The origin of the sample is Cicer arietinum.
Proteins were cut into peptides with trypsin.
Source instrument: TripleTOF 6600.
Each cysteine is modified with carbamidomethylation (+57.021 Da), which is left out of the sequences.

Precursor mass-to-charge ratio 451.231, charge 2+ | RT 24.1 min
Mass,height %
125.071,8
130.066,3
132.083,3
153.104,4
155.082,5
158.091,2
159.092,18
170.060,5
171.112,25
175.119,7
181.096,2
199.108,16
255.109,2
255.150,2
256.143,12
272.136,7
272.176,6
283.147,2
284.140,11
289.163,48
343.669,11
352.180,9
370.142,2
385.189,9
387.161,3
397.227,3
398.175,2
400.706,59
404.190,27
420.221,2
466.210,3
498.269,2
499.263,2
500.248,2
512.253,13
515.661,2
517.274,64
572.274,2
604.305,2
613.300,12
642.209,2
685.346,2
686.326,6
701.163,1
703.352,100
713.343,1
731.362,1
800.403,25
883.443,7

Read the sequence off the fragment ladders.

Precursor m/z = 451.231, charge = 2+, neutral mass = 900.447 Da.

y fragments, read from the C-terminus, starting with one water and one proton (19.018):
y1 175.119: +156.101 = R
y2 289.163: +114.044 = N
y3 404.190: +115.027 = D
y4 517.274: +113.084 = L/I
y5 703.352: +186.078 = W
y6 800.403: +97.051 = P
Step from the final y ion to the whole peptide (MH+): 101.05 = T

b fragments, read from the N-terminus, starting with one proton (1.007):
b2 199.108: +198.101 = a gap that fits P + T (order open)
b3 385.189: +186.081 = W
b4 498.269: +113.080 = L/I
b5 613.300: +115.031 = D
From the end of the b ladder to the whole peptide (MH+, less water): 270.14 = a gap that fits N + R (order open)

Answer: the peptide is TPWLDNR, with calculated mass 900.445 Da. The mass differences alone cannot distinguish L from I.

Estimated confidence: secure
Peak annotations: 158.091: y1-NH3 | 159.092: W immonium | 171.112: a2 | 175.119: y1 | 181.096: b2-H2O | 199.108: b2 | 256.143: internal PW-CO | 272.136: y2-NH3 | 284.140: internal PW | 289.163: y2 | 343.669: y5-NH3^2 | 352.180: y5^2 | 385.189: b3 | 387.161: y3-NH3 | 400.706: y6^2 | 404.190: y3 | 498.269: b4 | 499.263: y4-H2O | 500.248: y4-NH3 | 512.253: internal PWLD | 517.274: y4 | 613.300: b5 | 685.346: y5-H2O | 686.326: y5-NH3 | 703.352: y5 | 800.403: y6